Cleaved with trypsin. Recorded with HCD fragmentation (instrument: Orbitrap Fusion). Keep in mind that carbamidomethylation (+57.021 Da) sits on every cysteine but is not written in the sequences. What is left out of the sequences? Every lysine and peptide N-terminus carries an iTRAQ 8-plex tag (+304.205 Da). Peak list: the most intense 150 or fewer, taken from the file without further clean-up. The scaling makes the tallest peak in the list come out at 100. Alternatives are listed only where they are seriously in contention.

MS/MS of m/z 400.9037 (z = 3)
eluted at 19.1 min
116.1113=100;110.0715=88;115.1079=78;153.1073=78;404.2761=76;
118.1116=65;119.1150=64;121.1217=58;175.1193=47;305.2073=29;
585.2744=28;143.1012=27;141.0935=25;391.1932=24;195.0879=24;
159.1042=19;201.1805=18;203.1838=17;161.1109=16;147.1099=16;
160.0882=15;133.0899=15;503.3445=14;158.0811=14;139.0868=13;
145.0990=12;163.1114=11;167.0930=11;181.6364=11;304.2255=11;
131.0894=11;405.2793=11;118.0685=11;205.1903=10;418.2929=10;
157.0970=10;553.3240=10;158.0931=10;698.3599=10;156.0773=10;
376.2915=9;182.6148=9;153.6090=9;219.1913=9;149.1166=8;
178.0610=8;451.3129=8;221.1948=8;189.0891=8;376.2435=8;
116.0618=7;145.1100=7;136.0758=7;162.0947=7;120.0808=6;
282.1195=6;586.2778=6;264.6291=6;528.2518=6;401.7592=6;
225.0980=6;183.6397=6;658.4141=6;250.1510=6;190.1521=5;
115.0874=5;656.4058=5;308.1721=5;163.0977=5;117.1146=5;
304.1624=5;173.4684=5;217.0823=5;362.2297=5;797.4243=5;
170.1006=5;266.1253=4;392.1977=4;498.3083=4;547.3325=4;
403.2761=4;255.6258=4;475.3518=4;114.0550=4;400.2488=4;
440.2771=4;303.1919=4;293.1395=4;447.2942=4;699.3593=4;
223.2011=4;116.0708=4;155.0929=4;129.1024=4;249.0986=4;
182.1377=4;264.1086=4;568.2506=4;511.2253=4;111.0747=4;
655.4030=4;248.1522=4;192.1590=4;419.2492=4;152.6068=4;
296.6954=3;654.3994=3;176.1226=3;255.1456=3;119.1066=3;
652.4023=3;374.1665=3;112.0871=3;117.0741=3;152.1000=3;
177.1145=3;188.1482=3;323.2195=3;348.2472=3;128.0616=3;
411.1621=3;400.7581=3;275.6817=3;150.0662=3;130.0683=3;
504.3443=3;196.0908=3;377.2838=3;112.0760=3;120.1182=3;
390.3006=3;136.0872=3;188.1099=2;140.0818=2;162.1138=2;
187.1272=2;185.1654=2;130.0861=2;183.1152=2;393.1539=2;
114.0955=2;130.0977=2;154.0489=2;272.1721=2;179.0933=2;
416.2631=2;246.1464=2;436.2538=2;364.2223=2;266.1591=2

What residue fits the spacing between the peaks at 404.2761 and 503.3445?
Spacing 99.0684 -> valine (V), residue mass 99.0684.

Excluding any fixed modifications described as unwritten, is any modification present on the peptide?
Negative.

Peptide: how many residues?
Peptide length = 8 residues.

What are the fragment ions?
175.1193 is y1 | 304.1624 is y2 | 391.1932 is y3 | 528.2518 is y4 | 264.6291 is y4 2+ | 585.2744 is y5 | 293.1395 is y5 2+ | 698.3599 is y6 | 797.4243 is y7 | 404.2761 is b1 | 503.3445 is b2 | 158.0931 is y1-NH3 | 374.1665 is y3-NH3 | 511.2253 is y4-NH3 | 255.6258 is y4-H2O 2+ | 568.2506 is y5-NH3 | 440.2771 is b6-H2O 2+ | 376.2915 is a1 | 475.3518 is a2 | 264.1086 is internal GHS-H2O | 282.1195 is internal GHS | 308.1721 is internal LGH | 411.1621 is internal GHSE | 110.0715 is immonium H | 112.0871 is immonium R-NH3 | 115.1079 is reporter | 116.1113 is reporter | 117.1146 is reporter | 118.1116 is reporter | 119.1066 is reporter | 119.1150 is reporter | 120.1182 is reporter | 121.1217 is reporter | 111.0747 is immonium H 13C | 176.1226 is y1 13C | 392.1977 is y3 13C | 405.2793 is b1 13C | 504.3443 is b2 13C | 586.2778 is y5 13C | 699.3593 is y6 13C

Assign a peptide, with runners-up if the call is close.
VVLGHSER 99%